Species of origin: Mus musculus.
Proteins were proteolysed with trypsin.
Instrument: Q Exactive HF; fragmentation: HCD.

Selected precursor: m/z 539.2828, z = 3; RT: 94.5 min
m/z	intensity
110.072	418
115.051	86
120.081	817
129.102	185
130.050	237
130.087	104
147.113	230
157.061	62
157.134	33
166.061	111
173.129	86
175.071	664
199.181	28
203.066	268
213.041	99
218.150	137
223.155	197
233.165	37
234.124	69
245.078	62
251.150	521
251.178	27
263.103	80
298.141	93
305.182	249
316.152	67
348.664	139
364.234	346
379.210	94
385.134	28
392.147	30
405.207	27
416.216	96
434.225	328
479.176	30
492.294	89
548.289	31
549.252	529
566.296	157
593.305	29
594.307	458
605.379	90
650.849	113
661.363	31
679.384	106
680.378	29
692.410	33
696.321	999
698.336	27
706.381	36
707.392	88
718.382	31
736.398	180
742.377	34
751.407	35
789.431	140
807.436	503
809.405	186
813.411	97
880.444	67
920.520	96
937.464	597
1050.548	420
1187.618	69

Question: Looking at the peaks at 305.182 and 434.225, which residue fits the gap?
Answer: The gap amounts to 129.043; the matching residue is glutamate (E) at residue mass 129.043.

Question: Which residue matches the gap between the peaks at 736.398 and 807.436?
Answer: Spacing 71.038 -> alanine (A), residue mass 71.037.

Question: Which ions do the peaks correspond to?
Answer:
y1 +K: 147.11
y2 +A: 218.15
y3 +S: 305.18
y4 +E: 434.23
y5 +D: 549.25
y6 +F: 696.32
y6++: 348.66
y7 +I: 809.41
y7++: 405.21
y8 +A: 880.44
y9 +G: 937.46
y10 +I: 1050.55
y11++ +H: 594.31
y12++ +I: 650.85
y13++ +I: 707.39
b2 +DS: 203.07
b3 +I: 316.15
b5 +IH: 566.30
b6 +I: 679.38
b7 +G: 736.40
b8 +A: 807.44
b9 +I: 920.52
y1-H2O: 129.10
y1-NH3: 130.09
y4-H2O: 416.22
b3-H2O: 298.14
b5-H2O: 548.29
b6-H2O: 661.36
b8-H2O: 789.43
a2: 175.07
IH-CO internal: 223.16
DE internal: 245.08
IH internal: 251.15
FD internal: 263.10
IIH internal: 364.23
HIGA internal: 379.21
FDE internal: 392.15
FDES internal: 479.18
Imm-H: 110.07
Imm-F: 120.08

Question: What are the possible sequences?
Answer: DSIIHIGAIFDESAK
Estimated confidence: almost certain, 99%
Alternative assignments: none in contention

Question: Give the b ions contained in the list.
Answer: b2, b3, b5, b6, b7, b8 and b9.

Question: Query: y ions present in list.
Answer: y1, y2, y3, y4, y5, y6, y7, y8, y9, y10, y11, y12 and y13.